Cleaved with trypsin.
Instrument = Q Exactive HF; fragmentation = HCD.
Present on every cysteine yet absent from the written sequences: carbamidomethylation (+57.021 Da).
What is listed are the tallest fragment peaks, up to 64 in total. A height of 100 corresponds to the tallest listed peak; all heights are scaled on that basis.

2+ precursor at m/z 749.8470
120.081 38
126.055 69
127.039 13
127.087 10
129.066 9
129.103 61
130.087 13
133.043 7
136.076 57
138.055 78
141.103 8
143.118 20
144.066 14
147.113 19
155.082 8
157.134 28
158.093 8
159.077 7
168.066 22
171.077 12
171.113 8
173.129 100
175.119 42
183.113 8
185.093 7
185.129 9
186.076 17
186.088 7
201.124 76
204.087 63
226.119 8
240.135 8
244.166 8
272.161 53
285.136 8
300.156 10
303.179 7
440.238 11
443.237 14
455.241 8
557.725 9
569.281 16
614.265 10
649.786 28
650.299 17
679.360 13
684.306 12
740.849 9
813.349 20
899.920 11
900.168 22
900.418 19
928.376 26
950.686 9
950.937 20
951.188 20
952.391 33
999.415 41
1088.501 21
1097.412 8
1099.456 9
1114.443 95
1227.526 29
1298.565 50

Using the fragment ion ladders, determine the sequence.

The neutral mass of the precursor (m/z 749.8470, 2+) is 1497.679 Da.

The y series is read from the C-terminus and starts from water plus a proton (19.018):
y1 175.119: +156.101 = R
y2 303.179: +128.060 = Q
y3 440.238: +137.059 = H
y4 569.281: +129.043 = E
y5 684.306: +115.025 = D
y6 813.349: +129.043 = E
y7 928.376: +115.027 = D
y8 999.415: +71.039 = A
y9 1114.443: +115.028 = D
y10 1227.526: +113.083 = L/I
y11 1298.565: +71.039 = A
Remaining mass between the last y ion and MH+: 200.12 = possibly L/I + S, or T + V (order not shown)

b ladder from the N-terminus, baseline proton = 1.007:
b2 201.124: +200.117 = possibly L/I + S, or T + V (order not shown)
b3 272.161: +71.037 = A

Partial sequence: <200.117>ALDADEDEHQR. Any L could be I.

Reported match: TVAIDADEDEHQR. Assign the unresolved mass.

TV weighs 200.116, for the gap of 200.117.
Peptide mass: 1497.670 Da (calculated).

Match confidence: very strong
Assignments:
- int. VA-CO, 143.118
- int. AI-CO, 157.134
- y1-NH3, 158.093
- int. VA, 171.113
- a2, 173.129
- y1, 175.119
- b2-H2O, 183.113
- int. AI, 185.129
- b2, 201.124
- a3, 244.166
- b3, 272.161
- int. AID, 300.156
- y2, 303.179
- y3, 440.238
- y9^2+, 557.725
- y4, 569.281
- y10^2+, 614.265
- y11^2+, 649.786
- y5, 684.306
- y6, 813.349
- y7, 928.376
- y8, 999.415
- y9-NH3, 1097.412
- y9, 1114.443
- y10, 1227.526
- y11, 1298.565